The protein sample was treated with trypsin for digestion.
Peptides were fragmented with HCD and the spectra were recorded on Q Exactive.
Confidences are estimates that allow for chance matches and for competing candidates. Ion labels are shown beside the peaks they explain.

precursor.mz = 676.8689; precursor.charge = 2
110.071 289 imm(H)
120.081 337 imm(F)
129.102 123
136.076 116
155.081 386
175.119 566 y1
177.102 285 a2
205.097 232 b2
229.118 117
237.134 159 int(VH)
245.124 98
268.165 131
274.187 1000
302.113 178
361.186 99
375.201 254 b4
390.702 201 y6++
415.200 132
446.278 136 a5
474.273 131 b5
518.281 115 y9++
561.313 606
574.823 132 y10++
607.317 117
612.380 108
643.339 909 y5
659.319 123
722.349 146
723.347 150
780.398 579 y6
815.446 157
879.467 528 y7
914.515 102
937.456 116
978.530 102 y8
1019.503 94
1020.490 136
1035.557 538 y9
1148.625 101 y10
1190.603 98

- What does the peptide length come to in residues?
  Length: 12 residues.

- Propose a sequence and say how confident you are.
  GFIGVVHPELER (prob. 99%)

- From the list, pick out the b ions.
  b2, b4 and b5.

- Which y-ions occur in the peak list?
  y1, y5, y6, y7, y8, y9 and y10.

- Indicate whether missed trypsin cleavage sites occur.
  Missed sites: 0.